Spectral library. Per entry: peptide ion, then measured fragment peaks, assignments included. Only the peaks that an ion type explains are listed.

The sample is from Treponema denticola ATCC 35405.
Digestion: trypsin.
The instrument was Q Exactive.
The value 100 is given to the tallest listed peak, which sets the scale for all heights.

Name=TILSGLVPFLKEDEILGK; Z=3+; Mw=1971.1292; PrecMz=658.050
MZ Abund label
120.081 8.2 F immonium
129.102 13.7 y1-H2O
130.086 3.4 y1-NH3
143.118 10.6 int. GL-CO
147.113 4.5 y1
171.113 4.5 int. GL
173.129 2.4 int. LS-CO
183.113 2.1 int. LS-H2O
186.123 2.8 y2-H2O
187.144 100.0 a2
197.128 1.5 b2-H2O
201.123 5.1 int. LS
204.134 12.0 y2
215.139 23.5 b2
217.133 6.9 int. PF-CO
230.149 2.1 int. KE-CO
240.134 11.5 int. KE-H2O
242.186 2.5 int. LK
245.128 9.3 int. PF
258.145 28.3 int. KE
317.218 6.3 y3
357.213 4.9 int. SGLV
358.213 5.6 int. PFL
371.229 5.4 int. LKE
374.119 2.2 int. EDE
430.303 1.7 y4
457.281 2.9 int. LVPF
487.200 1.4 int. EDEI
559.345 2.2 y5
644.860 9.0 y11(2+)
674.369 2.5 y6
803.414 4.4 y7
931.509 4.8 y8
1044.593 4.4 y9
1191.659 1.7 y10
1288.715 13.0 y11
Reliability: 0.99